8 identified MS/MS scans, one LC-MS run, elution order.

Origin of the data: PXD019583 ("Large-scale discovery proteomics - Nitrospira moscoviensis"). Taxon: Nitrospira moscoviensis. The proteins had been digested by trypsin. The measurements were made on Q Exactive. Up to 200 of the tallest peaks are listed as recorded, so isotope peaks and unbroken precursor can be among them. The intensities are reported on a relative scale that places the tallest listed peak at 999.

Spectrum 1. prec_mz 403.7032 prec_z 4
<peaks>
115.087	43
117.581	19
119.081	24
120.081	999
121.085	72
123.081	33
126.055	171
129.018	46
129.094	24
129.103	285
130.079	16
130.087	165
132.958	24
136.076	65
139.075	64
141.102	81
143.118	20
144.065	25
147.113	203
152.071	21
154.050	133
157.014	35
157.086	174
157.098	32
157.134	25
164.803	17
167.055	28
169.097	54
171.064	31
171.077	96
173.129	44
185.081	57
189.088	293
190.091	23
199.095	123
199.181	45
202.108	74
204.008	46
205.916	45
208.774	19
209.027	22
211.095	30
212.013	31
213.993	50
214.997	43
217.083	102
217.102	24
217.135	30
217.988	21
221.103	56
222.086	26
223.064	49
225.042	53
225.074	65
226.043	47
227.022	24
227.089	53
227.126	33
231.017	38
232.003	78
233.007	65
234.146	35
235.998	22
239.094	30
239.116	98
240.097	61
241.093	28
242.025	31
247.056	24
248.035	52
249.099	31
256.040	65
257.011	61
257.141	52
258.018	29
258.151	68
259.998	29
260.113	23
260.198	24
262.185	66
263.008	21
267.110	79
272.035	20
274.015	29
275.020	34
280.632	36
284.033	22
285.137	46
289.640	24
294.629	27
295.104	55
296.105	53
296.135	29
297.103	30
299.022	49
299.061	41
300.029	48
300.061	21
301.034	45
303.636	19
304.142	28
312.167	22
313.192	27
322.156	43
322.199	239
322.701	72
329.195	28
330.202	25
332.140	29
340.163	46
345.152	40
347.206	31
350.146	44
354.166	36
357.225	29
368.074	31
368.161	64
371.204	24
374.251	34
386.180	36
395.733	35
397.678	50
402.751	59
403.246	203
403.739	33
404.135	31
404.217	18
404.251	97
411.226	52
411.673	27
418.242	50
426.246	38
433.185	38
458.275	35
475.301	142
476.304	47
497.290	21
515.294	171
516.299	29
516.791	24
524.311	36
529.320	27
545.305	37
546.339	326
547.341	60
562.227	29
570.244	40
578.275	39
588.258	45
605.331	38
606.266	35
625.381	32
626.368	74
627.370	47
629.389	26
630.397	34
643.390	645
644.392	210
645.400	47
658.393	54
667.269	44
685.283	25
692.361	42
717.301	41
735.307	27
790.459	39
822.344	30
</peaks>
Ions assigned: [(120.081, "imm F"), (643.390, "y6"), (546.339, "y5"), (189.088, "a2"), (129.103, "y1-H2O"), (322.199, "y6^2"), (644.392, "y6+i"), (147.113, "y1"), (130.087, "y1-NH3"), (475.301, "y4"), (217.083, "b2"), (239.116, "int HT"), (141.102, "int PA-CO"), (267.110, "int EH"), (626.368, "y6-NH3"), (322.701, "y6^2+i"), (121.085, "imm F+i"), (368.161, "int EHT"), (547.341, "y5+i"), (221.103, "int HT-H2O"), (169.097, "int PA"), (257.141, "int HF-CO"), (627.370, "y6-NH3+i"), (645.400, "y6+2i"), (476.304, "y4+i"), (285.137, "int HF"), (340.163, "int HTT"), (350.146, "int EHT-H2O"), (667.269, "b6-H2O"), (790.459, "y7"), (426.246, "int PATR"), (395.733, "y7^2"), (458.275, "y4-NH3"), (374.251, "y3"), (625.381, "y6-H2O"), (249.099, "int EH-H2O"), (822.344, "b7"), (357.225, "y3-NH3"), (329.195, "int ATR"), (313.192, "y6-H2O^2"), (411.673, "b7^2"), (685.283, "b6"), (190.091, "a2+i")]
Peptide candidates:
1) SEEHTTHFPATRAK (confidence 0.99)
Calculated mass: 1610.7801 Da
Share of listed intensity explained: 49%
Protein match: UPF0114 protein NITMOv2_0509 (NITMOv2_0509, A0A0K2G7P5)
Residues: 2-15

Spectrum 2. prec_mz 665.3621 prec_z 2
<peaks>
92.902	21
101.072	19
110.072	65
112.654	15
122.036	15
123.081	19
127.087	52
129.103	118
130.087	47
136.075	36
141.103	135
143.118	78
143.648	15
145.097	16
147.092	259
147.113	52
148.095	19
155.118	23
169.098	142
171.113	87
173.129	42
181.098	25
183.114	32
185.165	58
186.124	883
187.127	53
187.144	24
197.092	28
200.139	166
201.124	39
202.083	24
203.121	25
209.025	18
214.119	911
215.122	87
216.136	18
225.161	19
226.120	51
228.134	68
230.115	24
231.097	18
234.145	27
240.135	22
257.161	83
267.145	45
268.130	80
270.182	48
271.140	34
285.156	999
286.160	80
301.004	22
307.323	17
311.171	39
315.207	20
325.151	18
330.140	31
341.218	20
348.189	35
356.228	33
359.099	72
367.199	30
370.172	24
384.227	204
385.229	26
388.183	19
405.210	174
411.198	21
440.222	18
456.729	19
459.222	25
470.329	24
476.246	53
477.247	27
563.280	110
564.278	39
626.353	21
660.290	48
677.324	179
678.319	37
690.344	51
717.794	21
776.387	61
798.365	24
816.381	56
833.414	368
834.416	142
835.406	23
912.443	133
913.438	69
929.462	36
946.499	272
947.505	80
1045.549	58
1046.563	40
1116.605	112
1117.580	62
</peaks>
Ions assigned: [(285.156, "b3"), (214.119, "b2"), (186.124, "a2"), (833.414, "y9"), (946.499, "y10"), (384.227, "b4"), (677.324, "y7"), (405.210, "y4"), (834.416, "y9+i"), (129.103, "y1-H2O"), (1116.605, "y12"), (563.280, "y6"), (215.122, "b2+i"), (171.113, "int VA"), (257.161, "a3"), (268.130, "b3-NH3"), (947.505, "y10+i"), (286.160, "b3+i"), (143.118, "int VA-CO"), (776.387, "y8"), (816.381, "y9-NH3"), (187.127, "a2+i"), (476.246, "y5"), (147.113, "y1"), (660.290, "y7-NH3"), (270.182, "int VAV"), (130.087, "y1-NH3"), (267.145, "b3-H2O"), (564.278, "y6+i"), (348.189, "y3"), (271.140, "int GVN"), (356.228, "a4"), (330.140, "int NSAG"), (367.199, "b4-NH3"), (197.092, "b2-NH3"), (477.247, "y5+i"), (234.145, "y2"), (385.229, "b4+i"), (459.222, "y5-NH3"), (202.083, "int NS"), (341.218, "int AVIG"), (388.183, "y4-NH3"), (216.136, "y2-H2O")]
Peptide candidates:
1) NVAVIGVNSAGNSK (confidence 0.99)
Calculated mass: 1328.7048 Da
Share of listed intensity explained: 72%
Protein match: Putative Thiol:disulfide interchange protein DsbE (NITMOv2_1317, A0A0K2G9X7)
Residues: 85-98

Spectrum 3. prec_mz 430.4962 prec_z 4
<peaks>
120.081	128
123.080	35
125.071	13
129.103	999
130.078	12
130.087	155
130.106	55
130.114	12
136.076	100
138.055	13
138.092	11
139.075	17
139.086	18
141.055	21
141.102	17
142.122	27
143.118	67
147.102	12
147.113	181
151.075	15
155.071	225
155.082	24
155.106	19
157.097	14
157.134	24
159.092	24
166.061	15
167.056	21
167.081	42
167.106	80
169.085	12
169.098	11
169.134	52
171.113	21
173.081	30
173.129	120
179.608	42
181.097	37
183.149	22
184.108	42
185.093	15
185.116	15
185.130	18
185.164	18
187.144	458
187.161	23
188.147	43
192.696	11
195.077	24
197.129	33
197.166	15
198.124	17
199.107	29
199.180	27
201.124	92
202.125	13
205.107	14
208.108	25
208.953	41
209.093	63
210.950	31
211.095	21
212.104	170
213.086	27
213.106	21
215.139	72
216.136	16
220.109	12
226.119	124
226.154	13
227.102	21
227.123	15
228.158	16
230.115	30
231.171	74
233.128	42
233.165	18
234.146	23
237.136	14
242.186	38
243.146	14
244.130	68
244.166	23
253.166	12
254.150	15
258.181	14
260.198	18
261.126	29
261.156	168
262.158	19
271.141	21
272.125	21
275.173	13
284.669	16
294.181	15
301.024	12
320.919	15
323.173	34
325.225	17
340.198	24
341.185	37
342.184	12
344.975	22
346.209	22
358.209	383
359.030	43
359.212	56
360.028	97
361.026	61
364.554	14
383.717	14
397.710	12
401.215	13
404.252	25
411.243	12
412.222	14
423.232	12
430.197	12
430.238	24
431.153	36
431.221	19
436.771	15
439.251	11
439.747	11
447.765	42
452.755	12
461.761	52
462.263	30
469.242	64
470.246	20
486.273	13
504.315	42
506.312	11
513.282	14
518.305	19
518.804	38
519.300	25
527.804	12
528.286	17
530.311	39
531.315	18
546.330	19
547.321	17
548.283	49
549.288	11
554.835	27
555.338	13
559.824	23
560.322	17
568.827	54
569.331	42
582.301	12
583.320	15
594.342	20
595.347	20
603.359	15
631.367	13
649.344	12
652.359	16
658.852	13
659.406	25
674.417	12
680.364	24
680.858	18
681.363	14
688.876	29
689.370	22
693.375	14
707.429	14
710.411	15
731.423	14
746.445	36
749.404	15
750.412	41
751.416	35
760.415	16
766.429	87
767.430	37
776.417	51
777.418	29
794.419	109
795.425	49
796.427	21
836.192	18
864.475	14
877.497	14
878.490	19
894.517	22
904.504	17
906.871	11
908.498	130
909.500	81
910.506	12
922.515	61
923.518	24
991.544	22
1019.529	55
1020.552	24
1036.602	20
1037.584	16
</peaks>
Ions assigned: [(129.103, "y1-H2O"), (187.144, "a2"), (358.209, "y3"), (147.113, "y1"), (261.156, "y2"), (130.087, "y1-NH3"), (794.419, "int PYLRYT"), (136.076, "imm Y"), (215.139, "b2"), (244.130, "y2-NH3"), (469.242, "y4-NH3"), (359.212, "y3+i"), (130.106, "y1-H2O+i"), (568.827, "b9^2"), (795.425, "int PYLRYT+i"), (188.147, "a2+i"), (179.608, "y3^2"), (569.331, "b9^2+i"), (530.311, "int PYLR"), (341.185, "y3-NH3"), (323.173, "int PQP"), (197.129, "b2-H2O"), (688.876, "y11^2"), (340.198, "y3-H2O"), (680.364, "y11-NH3^2"), (559.824, "b9-H2O^2"), (796.427, "int PYLRYT+2i"), (470.246, "y4-NH3+i"), (262.158, "y2+i"), (518.305, "b8^2"), (531.315, "int PYLR+i"), (325.225, "b3-H2O"), (560.322, "b9-H2O^2+i"), (583.320, "y5"), (436.771, "b7^2"), (693.375, "int PYLRY"), (243.146, "y2-H2O"), (486.273, "y4")]
Peptide candidates:
1) TIKPYLRYTPQPNK (confidence 0.99)
Calculated mass: 1717.9515 Da
Share of listed intensity explained: 43%
Protein match: Peroxiredoxin (bcp3, A0A0K2GCR5)
Residues: 198-211

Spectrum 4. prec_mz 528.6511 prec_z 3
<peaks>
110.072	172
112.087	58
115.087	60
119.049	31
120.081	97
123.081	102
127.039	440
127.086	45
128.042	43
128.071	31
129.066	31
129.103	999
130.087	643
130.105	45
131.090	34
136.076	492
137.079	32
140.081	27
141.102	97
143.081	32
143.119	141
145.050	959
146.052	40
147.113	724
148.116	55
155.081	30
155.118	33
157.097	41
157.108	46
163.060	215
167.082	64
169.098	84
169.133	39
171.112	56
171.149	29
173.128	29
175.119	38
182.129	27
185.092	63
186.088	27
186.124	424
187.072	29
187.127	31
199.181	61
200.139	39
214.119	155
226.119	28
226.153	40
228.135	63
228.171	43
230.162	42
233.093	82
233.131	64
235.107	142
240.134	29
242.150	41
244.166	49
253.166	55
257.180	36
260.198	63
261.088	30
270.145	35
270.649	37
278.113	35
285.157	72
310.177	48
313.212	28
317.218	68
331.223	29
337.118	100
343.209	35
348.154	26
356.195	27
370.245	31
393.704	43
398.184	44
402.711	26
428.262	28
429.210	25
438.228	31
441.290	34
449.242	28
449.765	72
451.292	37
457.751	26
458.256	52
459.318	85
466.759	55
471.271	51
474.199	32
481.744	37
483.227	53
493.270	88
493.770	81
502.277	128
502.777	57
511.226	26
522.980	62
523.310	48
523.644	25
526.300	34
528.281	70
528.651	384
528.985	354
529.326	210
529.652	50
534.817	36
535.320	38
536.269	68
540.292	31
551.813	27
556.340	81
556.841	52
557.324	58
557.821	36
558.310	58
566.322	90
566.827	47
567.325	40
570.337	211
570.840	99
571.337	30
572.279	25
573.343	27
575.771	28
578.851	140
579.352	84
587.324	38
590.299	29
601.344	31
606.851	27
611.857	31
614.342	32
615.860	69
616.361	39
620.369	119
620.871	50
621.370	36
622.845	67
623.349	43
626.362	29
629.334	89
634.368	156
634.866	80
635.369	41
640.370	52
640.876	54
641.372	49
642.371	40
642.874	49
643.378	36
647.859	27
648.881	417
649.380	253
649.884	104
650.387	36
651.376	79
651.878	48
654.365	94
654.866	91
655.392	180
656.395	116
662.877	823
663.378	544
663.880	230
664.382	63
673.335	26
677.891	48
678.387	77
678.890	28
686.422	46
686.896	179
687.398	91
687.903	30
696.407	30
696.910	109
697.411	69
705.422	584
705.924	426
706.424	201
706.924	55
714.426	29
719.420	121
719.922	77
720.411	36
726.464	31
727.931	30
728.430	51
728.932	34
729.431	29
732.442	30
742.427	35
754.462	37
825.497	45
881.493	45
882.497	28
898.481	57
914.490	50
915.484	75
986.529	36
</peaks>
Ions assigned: [(129.103, "y1-H2O"), (662.877, "b13^2"), (147.113, "y1"), (130.087, "y1-NH3"), (705.422, "y14-H2O^2"), (663.378, "b13^2+i"), (705.924, "y14-H2O^2+i"), (528.651, "precursor^3"), (528.985, "precursor^3+i"), (663.880, "b13^2+2i"), (570.337, "b11^2"), (706.424, "y14-H2O^2+2i"), (634.368, "b12^2"), (719.420, "b14^2"), (570.840, "b11^2+i"), (654.365, "b13-NH3^2"), (654.866, "b13-NH3^2+i"), (629.334, "b6"), (634.866, "b12^2+i"), (719.922, "b14^2+i"), (449.765, "b8^2"), (317.218, "y3"), (260.198, "y2"), (664.382, "b13^2+3i"), (522.980, "precursor-NH3^3"), (112.087, "imm R-NH3"), (148.116, "y1+i"), (706.924, "y14-H2O^2+3i"), (471.271, "b4"), (523.310, "precursor-NH3^3+i"), (686.422, "y7"), (825.497, "y8-NH3"), (881.493, "b8-NH3"), (130.105, "y1-H2O+i"), (242.150, "int LGA"), (635.369, "b12^2+2i"), (535.320, "b10^2+i"), (270.649, "b5-H2O^2"), (534.817, "b10^2"), (343.209, "b3"), (742.427, "b7"), (131.090, "y1-NH3+i"), (526.300, "b10-NH3^2"), (601.344, "a6"), (540.292, "b5-H2O"), (571.337, "b11^2+2i"), (714.426, "y14^2"), (882.497, "b8-NH3+i"), (428.262, "int SALR"), (573.343, "y6"), (523.644, "precursor-NH3^3+2i")]
Peptide candidates:
1) RSVQSALRLGAQGIK (confidence 0.99)
Calculated mass: 1582.9267 Da
Share of listed intensity explained: 43%
Protein match: Small ribosomal subunit protein uS3 (rpsC, A0A0K2G9M2)
Residues: 135-149

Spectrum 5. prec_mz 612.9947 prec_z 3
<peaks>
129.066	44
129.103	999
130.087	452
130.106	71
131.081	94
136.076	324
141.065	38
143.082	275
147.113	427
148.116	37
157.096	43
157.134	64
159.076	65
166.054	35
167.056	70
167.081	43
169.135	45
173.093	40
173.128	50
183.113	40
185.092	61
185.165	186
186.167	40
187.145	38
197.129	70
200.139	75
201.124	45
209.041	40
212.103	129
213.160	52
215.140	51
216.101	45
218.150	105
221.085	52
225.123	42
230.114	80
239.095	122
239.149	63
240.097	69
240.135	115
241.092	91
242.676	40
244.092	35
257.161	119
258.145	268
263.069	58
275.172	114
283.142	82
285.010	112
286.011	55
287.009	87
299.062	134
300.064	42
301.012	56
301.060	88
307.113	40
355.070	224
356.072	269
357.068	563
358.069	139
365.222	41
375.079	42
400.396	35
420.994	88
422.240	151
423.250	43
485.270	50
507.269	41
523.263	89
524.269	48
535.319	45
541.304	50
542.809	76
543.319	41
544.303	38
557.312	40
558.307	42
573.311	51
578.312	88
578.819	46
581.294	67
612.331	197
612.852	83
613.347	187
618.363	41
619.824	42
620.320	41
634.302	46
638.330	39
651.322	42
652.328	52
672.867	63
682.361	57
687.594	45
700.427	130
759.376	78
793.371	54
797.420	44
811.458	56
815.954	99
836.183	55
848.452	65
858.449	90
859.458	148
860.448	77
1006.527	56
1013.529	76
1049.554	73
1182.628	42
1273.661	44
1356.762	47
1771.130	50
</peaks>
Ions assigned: [(129.103, "y1-H2O"), (130.087, "y1-NH3"), (147.113, "y1"), (143.082, "b2"), (258.145, "y2-NH3"), (422.240, "y3"), (212.103, "b3-H2O"), (257.161, "y2-H2O"), (275.172, "y2"), (578.312, "b11^2"), (283.142, "b4-H2O"), (230.114, "b3"), (130.106, "y1-H2O+i"), (682.361, "y5"), (535.319, "y4"), (618.363, "y5-CH4SO"), (148.116, "y1+i")]
Peptide candidates:
1) AASAKDRVLQDM(ox)LFQK (confidence 0.90)
Calculated mass: 1835.9564 Da
Share of listed intensity explained: 32%
Protein match: Putative Peptidyl-prolyl cis-trans isomerase D (NITMOv2_0866, A0A0K2G8J9)
Residues: 192-207

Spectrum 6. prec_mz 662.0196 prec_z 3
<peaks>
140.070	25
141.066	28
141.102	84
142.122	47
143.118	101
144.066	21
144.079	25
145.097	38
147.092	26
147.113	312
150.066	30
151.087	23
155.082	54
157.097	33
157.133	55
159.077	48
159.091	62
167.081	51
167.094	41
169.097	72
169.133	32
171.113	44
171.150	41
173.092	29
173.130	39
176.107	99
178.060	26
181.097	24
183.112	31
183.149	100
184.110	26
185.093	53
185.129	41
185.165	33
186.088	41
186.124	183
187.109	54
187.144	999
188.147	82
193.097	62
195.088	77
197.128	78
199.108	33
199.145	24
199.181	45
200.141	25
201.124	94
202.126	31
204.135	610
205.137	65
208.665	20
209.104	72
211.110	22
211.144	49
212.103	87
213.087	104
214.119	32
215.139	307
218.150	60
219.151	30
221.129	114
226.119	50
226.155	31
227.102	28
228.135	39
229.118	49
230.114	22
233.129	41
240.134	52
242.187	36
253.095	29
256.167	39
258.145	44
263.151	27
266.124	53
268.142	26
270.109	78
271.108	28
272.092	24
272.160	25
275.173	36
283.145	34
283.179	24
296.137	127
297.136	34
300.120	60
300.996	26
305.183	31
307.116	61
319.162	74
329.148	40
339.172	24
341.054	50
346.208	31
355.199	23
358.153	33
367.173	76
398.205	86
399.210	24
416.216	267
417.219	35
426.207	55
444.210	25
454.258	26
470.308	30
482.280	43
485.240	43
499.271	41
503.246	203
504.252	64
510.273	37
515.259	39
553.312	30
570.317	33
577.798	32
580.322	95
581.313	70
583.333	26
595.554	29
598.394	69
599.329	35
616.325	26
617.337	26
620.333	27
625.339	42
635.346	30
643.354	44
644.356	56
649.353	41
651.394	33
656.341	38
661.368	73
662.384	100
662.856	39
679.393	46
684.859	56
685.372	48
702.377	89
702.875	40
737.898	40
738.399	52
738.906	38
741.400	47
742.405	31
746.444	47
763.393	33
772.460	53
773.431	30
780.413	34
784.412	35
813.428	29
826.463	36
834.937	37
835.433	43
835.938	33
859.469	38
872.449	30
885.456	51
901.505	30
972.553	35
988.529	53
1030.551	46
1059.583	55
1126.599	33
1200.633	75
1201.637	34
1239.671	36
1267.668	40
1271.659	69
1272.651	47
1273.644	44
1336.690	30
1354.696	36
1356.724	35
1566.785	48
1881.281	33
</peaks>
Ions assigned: [(187.144, "a2"), (204.135, "y2"), (147.113, "y1"), (215.139, "b2"), (416.216, "y4"), (503.246, "y5"), (186.124, "y2-H2O"), (296.137, "int TGH"), (213.087, "int PD"), (201.124, "int IS"), (702.377, "y13^2"), (398.205, "y4-H2O"), (188.147, "a2+i"), (197.128, "b2-H2O"), (270.109, "int PDG"), (195.088, "int GH"), (367.173, "int TGHA"), (319.162, "y3"), (209.104, "int HA"), (581.313, "b6"), (205.137, "y2+i"), (504.252, "y5+i"), (159.091, "imm W"), (300.120, "int SPD"), (684.859, "b13^2"), (157.133, "int AI-CO"), (187.109, "y2-NH3"), (185.093, "int SP"), (266.124, "int GHA"), (738.399, "y14^2+i"), (167.081, "int SP-H2O"), (885.456, "y17^2"), (159.077, "int TG"), (741.400, "b14^2"), (835.433, "y16^2+i"), (485.240, "y5-H2O"), (649.353, "b12^2"), (167.094, "int GH-CO"), (185.129, "int AI"), (702.875, "y13^2+i"), (737.898, "y14^2"), (173.130, "int IS-CO"), (656.341, "precursor-NH3^3"), (738.906, "y14^2+2i"), (834.937, "y16^2"), (510.273, "b5"), (417.219, "y4+i"), (835.938, "y16^2+2i"), (157.097, "int SP-CO"), (202.126, "int IS+i"), (183.112, "int IS-H2O"), (553.312, "a6"), (141.066, "int TG-H2O"), (616.325, "y6"), (272.160, "int LTG"), (399.210, "y4-H2O+i"), (355.199, "b4-H2O")]
Peptide candidates:
1) TLTGHAGWVRAFAISPDGK (confidence 0.99)
Calculated mass: 1983.0326 Da
Share of listed intensity explained: 53%
Protein match: Uncharacterized protein (NITMOv2_3628, A0A0K2GGD6)
Residues: 284-302

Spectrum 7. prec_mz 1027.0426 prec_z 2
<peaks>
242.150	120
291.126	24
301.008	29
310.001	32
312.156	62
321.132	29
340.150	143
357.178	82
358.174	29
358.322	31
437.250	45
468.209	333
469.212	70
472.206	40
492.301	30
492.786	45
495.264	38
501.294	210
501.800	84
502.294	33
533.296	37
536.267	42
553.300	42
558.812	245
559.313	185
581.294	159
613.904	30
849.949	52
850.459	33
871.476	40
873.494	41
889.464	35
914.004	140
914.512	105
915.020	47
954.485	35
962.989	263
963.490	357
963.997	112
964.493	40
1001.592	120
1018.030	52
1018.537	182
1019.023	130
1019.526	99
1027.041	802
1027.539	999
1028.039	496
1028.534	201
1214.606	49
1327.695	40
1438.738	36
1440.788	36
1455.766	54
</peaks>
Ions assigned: [(1027.539, "precursor^2+i"), (1027.041, "precursor^2"), (1028.039, "precursor^2+2i"), (468.209, "b4"), (558.812, "y9^2"), (501.294, "y8^2"), (1028.534, "precursor^2+3i"), (559.313, "y9^2+i"), (1018.537, "precursor-NH3^2"), (581.294, "b5"), (340.150, "b3"), (914.004, "y15^2"), (1001.592, "y8"), (242.150, "int LQ"), (914.512, "y15^2+i"), (501.800, "y8^2+i"), (357.178, "int DLQ"), (469.212, "b4+i"), (312.156, "a3"), (1455.766, "y12-NH3"), (1018.030, "precursor-H2O^2"), (1214.606, "y10-NH3"), (915.020, "y15^2+2i"), (492.786, "y8-NH3^2"), (553.300, "a5"), (1327.695, "y11-NH3"), (472.206, "int QLDD"), (871.476, "y7-NH3"), (889.464, "b15^2"), (492.301, "y8-H2O^2")]
Peptide candidates:
1) (pyro)-QDLQIQLDDLSRVNREK (confidence 0.90)
Calculated mass: 2052.0600 Da
Share of listed intensity explained: 76%
Protein match: Putative Murein lipoprotein (Modular protein) (NITMOv2_2049, A0A0K2GBY7)
Residues: 66-82

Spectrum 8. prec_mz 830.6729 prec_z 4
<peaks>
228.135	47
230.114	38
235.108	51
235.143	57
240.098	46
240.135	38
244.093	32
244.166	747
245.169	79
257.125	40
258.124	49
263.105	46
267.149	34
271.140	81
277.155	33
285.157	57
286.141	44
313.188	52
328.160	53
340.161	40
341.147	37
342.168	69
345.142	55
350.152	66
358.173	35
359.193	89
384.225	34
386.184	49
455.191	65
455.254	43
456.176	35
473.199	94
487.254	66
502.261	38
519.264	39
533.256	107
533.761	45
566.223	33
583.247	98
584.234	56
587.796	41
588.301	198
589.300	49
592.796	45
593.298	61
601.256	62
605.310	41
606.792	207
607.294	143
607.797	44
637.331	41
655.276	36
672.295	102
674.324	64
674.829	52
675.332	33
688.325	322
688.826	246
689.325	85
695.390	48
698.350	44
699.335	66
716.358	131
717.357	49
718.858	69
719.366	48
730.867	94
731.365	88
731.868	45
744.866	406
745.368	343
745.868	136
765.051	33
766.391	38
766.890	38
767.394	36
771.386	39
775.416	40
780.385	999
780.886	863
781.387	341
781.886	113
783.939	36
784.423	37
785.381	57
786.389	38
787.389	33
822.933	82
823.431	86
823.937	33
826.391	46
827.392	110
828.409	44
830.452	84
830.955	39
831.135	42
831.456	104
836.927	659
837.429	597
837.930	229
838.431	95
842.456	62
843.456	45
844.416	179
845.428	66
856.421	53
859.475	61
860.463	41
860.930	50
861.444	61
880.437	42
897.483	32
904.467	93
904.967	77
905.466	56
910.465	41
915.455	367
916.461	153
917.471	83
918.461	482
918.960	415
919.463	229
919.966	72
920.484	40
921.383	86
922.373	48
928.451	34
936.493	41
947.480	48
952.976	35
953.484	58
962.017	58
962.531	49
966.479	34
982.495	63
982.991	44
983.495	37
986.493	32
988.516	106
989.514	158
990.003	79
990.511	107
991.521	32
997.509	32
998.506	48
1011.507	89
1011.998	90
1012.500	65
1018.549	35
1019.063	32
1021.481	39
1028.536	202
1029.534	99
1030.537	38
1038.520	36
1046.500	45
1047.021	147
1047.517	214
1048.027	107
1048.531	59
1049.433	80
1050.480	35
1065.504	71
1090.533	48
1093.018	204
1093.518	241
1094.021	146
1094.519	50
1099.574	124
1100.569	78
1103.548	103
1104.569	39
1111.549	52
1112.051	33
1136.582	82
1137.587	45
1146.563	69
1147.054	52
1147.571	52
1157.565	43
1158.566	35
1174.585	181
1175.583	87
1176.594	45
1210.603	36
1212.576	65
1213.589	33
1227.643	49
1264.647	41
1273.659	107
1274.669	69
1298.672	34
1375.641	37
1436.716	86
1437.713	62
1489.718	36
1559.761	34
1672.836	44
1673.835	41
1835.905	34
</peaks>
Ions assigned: [(780.385, "b14^2"), (780.886, "b14^2+i"), (244.166, "y2"), (836.927, "b15^2"), (837.429, "b15^2+i"), (918.461, "b16^2"), (918.960, "b16^2+i"), (744.866, "b13^2"), (915.455, "y8"), (745.368, "b13^2+i"), (781.387, "b14^2+2i"), (688.325, "b12^2"), (688.826, "b12^2+i"), (919.463, "b16^2+2i"), (837.930, "b15^2+2i"), (1047.517, "b18^2+i"), (606.792, "b11^2"), (1028.536, "y9"), (588.301, "y5"), (844.416, "y7"), (916.461, "y8+i"), (1047.021, "b18^2"), (607.294, "b11^2+i"), (745.868, "b13^2+2i"), (716.358, "y6"), (1099.574, "y10"), (781.886, "b14^2+3i"), (827.392, "y7-NH3"), (533.256, "b10^2"), (1048.027, "b18^2+2i"), (1029.534, "y9+i"), (838.431, "b15^2+3i"), (473.199, "int QTQD"), (1011.507, "b17^2"), (359.193, "y3"), (689.325, "b12^2+2i"), (917.471, "y8+2i"), (271.140, "int AQA"), (245.169, "y2+i"), (1100.569, "y10+i"), (919.966, "b16^2+3i"), (1065.504, "b10"), (342.168, "y3-NH3"), (1146.563, "b20^2"), (487.254, "y4"), (699.335, "y6-NH3"), (350.152, "int YW"), (1212.576, "b11"), (1048.531, "b18^2+3i"), (345.142, "int TQD"), (328.160, "int AQQ"), (313.188, "int QAL"), (717.357, "y6+i"), (258.124, "int WA"), (589.300, "y5+i"), (1227.643, "y11"), (386.184, "int WAQ"), (533.761, "b10^2+i"), (828.409, "b15-NH3^2"), (286.141, "b3"), (698.350, "b18^3"), (607.797, "b11^2+2i"), (1672.836, "b15"), (1673.835, "b15+i"), (605.310, "y11-H2O^2"), (340.161, "int QQT-H2O"), (257.125, "int QQ"), (771.386, "b14-H2O^2"), (1030.537, "y9+2i"), (230.114, "int QT"), (766.391, "b7-H2O"), (341.147, "int QDP"), (1375.641, "b12"), (1210.603, "y11-NH3"), (767.394, "b7-H2O+i"), (358.173, "int QQT"), (1559.761, "b14"), (384.225, "int AQAL"), (928.451, "b9"), (1298.672, "y12"), (1835.905, "b16"), (277.155, "int YL"), (1213.589, "b11+i"), (244.093, "int QD")]
Peptide candidates:
1) VGEIDNRGSHFYLALYWAQALAQQTQDPK (confidence 0.99)
Calculated mass: 3318.6422 Da
Share of listed intensity explained: 64%
Protein match: Isocitrate dehydrogenase [NADP] (idh, A0A0K2G8E9)
Residues: 652-680